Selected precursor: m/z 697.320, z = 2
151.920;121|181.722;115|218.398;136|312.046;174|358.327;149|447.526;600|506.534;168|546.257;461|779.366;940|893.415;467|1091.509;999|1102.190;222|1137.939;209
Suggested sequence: TSNPTNPADSYAR, probability 0.90
PTMs: none; Matched intensity: 60%; Bond coverage: 3 of 12; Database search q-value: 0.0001; Measured neutral mass: 1392.625 Da
Assigned peaks: {"y10++": 546.257, "y7+": 779.366, "y8+": 893.415, "y10+": 1091.509}

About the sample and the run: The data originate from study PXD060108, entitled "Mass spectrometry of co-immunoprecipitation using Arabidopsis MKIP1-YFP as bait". Organism of origin: Arabidopsis thaliana. Experimental condition: strain: Col-0; extract: anti-YFP co-immunoprecipitate. Digest: trypsin. Acquisition was done on Q Exactive. These are deconvoluted peaks, so an ion of higher charge, the precursor included, can appear at its 1+ m/z.